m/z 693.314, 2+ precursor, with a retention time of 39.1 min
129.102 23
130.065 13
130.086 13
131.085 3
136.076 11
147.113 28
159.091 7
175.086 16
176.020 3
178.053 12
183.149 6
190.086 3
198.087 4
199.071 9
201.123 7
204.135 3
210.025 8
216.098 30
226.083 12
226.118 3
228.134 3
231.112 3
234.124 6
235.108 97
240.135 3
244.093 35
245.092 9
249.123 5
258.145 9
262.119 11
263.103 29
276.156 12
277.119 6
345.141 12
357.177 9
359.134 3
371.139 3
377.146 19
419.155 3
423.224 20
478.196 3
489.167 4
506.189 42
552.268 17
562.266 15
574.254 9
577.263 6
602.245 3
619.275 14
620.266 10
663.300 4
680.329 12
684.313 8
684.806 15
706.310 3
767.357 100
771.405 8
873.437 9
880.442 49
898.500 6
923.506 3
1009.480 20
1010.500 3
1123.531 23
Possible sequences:
1) DFNEISQEFEK (confidence 0.99)
PTMs: none; Chemical formula: C61H88N14O23; Intensity explained: 81%; Backbone bonds with an ion: 9 of 10; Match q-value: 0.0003; Residues whose order the peaks leave open: D1-F2
Peak identities: {"767.357": "y6+", "235.108": "a2+", "880.442": "y7+", "506.189": "b4+", "244.093": "NE internal", "216.098": "SQ internal", "263.103": "b2+", "147.113": "y1+", "129.102": "y1-H2O+", "1123.531": "y9+", "423.224": "y3+", "1009.480": "y8+", "377.146": "b3+", "552.268": "y4+", "684.806": "parent-NH3++", "562.266": "y9++", "619.275": "b5+", "130.086": "y1-NH3+", "680.329": "y5+", "276.156": "y2+", "226.083": "NE-H2O internal", "345.141": "SQE internal", "262.119": "FN internal", "357.177": "NEI internal", "258.145": "y2-H2O+", "245.092": "b2-H2O+", "684.313": "parent-H2O++", "201.123": "IS internal", "277.119": "EF internal", "234.124": "FN-CO internal", "249.123": "EF-CO internal", "198.087": "SQ-H2O internal", "489.167": "b4-NH3+", "663.300": "y5-NH3+", "706.310": "b6+", "602.245": "b5-NH3+", "478.196": "a4+", "359.134": "b3-H2O+"}

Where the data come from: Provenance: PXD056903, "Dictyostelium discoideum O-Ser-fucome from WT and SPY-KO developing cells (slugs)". Sample source (organism): Dictyostelium discoideum. Recorded for this sample: strain: AX3; genotype: wild type; treatment: immunoprecipitation with anti-O-Ser-fucose antibody; extract: anti-FOS immunoprecipitate. Proteolysis was carried out with trypsin. Setup: Q Exactive Plus, HCD.